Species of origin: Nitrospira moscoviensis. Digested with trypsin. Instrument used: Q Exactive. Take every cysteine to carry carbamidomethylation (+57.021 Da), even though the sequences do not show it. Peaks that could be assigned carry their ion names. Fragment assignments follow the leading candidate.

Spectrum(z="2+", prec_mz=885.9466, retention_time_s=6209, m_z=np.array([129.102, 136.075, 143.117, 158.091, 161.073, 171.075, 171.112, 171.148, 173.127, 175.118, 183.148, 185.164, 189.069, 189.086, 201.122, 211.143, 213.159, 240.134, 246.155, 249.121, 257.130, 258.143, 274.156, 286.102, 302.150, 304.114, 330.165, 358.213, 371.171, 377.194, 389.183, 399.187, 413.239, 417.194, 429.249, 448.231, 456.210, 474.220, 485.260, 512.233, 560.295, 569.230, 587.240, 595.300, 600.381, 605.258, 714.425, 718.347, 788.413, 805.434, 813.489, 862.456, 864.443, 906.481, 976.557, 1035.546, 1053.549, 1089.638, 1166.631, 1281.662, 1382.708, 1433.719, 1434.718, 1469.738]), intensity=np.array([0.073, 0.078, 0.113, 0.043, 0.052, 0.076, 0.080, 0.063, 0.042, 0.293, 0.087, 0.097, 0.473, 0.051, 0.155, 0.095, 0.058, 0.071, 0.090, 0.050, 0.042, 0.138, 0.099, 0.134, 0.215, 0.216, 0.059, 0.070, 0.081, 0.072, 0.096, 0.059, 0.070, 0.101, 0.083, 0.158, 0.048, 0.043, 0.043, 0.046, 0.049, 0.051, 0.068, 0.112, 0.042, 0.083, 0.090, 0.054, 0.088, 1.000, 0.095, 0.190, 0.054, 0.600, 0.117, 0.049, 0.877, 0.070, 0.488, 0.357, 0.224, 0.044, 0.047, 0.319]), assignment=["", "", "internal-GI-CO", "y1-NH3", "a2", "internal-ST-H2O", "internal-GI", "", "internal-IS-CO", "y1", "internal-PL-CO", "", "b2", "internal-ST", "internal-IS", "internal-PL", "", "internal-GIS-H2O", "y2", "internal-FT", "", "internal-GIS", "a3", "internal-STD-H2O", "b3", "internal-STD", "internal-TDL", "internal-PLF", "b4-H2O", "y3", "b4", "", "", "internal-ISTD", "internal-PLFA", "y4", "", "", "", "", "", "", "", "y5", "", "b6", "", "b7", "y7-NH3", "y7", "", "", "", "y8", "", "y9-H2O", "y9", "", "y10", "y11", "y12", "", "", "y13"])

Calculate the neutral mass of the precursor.
With 1.00728 as the proton mass, (m/z − 1.00728) × 2 = 1769.879 Da.

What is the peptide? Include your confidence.
MGISTDLFTPLFAMAR, probability 0.99

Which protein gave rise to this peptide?
Citrate synthase (gltA, A0A0K2GD35), residues 324 to 339.

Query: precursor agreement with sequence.
The error is -3.3 ppm, given a calculated m/z of 885.9495.